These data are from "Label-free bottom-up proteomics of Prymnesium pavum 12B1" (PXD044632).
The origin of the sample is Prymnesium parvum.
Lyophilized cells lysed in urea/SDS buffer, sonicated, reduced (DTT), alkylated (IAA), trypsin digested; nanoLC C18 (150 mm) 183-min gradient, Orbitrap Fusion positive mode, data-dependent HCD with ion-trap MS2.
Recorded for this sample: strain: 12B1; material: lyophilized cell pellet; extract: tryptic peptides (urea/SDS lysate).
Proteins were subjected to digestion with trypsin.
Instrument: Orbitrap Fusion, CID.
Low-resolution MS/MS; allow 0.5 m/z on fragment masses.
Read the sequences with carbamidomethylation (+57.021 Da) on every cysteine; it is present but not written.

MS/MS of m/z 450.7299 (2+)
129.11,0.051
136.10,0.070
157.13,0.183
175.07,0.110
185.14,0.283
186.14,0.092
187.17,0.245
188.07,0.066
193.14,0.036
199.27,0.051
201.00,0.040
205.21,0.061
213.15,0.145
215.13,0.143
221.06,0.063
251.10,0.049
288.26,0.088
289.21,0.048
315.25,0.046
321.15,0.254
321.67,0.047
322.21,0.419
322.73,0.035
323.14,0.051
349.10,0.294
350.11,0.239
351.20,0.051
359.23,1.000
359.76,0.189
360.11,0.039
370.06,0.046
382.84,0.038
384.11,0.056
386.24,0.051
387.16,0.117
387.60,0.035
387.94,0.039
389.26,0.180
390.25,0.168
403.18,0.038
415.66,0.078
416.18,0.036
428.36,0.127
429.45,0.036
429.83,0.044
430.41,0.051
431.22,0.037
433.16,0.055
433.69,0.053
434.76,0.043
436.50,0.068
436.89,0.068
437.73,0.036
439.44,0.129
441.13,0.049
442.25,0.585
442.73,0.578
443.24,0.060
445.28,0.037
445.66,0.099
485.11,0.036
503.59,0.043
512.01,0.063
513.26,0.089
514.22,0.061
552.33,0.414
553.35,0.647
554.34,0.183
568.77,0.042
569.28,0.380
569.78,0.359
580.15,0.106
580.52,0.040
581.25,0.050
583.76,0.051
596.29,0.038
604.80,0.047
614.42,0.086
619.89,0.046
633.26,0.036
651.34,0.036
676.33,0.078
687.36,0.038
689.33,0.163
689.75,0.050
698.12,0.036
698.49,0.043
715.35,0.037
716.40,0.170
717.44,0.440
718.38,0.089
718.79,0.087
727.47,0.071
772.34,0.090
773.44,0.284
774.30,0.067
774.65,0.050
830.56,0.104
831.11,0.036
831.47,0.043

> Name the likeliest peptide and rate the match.
AGGYYTLR - 0.99

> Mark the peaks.
175.07 y1
288.26 y2
389.26 y3
552.33 y4
715.35 y5
772.34 y6
129.11 b2
349.10 b4
157.13 y1-H2O
136.10 immonium Y

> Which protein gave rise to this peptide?
ER membrane protein complex subunit 10 (AB1Y20_021190, A0AB34JJF4), residues 102 to 109.

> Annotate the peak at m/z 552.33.
The peak at m/z 552.33 is y4: the last 4 residues (YTLR), charge 1+.

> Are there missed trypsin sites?
It has none.

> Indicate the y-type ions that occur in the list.
y1, y2, y3, y4, y5 and y6.